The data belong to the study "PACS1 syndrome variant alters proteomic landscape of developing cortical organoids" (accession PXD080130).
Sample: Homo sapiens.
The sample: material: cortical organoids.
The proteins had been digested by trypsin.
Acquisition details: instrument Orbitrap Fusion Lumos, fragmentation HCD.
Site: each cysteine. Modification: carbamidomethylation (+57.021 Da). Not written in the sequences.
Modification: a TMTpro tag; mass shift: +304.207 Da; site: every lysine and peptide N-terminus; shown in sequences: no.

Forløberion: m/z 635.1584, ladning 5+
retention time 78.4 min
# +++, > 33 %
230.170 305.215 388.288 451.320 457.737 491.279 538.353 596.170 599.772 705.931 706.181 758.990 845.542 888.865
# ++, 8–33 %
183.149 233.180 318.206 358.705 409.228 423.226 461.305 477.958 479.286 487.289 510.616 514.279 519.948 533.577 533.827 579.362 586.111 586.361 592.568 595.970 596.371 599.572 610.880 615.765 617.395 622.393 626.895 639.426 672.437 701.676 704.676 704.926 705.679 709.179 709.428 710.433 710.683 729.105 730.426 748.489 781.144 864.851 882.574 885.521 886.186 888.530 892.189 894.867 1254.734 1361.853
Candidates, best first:
  ADS[+79.9663]RES[+79.9663]LKPAAKPLPSK 99%
Elemental formula: C110[13C]28H237N27[15N]8O43P2 | Precursor mass error: -1.8 ppm | Backbone bonds with an ion: 8 of 16 | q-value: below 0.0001 | Organism: Homo sapiens | Measured neutral mass: 3170.756 Da
Labelled peaks:
- y(1) +K, 451.320
- y(2) +S, 538.353
- y(3)^2 +P, 318.206
- y(4) +L, 748.489
- y(5) +P, 845.542
- y(6)^2 +K, 639.426
- y(9)^2 +PAA, 758.990
- b(2) +AD, 491.279
- y(3)-H2O, 617.395
- b(4)-H3PO4^2, 358.705
- b(5)-H3PO4^2, 423.226
- internal KPAA, 672.437
- internal PAAKPL, 882.574
- cleaved tag, 305.215